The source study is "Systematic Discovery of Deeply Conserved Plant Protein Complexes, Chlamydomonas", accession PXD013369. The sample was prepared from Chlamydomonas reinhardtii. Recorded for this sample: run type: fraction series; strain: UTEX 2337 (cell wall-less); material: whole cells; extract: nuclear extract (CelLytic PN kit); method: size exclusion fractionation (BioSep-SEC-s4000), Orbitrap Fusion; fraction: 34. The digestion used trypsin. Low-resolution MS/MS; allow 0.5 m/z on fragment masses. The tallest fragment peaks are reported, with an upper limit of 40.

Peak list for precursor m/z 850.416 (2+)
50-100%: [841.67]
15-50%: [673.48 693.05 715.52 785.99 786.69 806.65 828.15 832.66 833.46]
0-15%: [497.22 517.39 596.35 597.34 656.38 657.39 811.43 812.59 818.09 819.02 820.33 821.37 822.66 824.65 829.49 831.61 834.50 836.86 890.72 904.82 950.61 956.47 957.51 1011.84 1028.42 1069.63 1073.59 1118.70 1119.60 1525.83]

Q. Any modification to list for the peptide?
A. None to report.

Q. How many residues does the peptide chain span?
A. Number of residues: 15.

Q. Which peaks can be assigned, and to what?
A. 517.39 (y4), 673.48 (y5), 693.05 (y12(2+)), 785.99 (y14(2+)), 1525.83 (b14), 656.38 (y5-NH3), 956.47 (y8-NH3), 1069.63 (y9-NH3), 497.22 (b5-H2O), 596.35 (b6-H2O), 841.67 (precursor-H2O(2+)), 957.51 (y8-NH3 iso1)

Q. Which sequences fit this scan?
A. EGEAQVIQGDREVNR
Probability correct: 99%

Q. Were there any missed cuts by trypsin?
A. The enzyme failed to cut after R11, giving a count of 1.

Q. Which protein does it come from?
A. cGMP-dependent protein kinase (CHLRE_12g493250v5, A8JDQ7), residues 238 to 252.

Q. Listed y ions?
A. y4, y5, y12 and y14.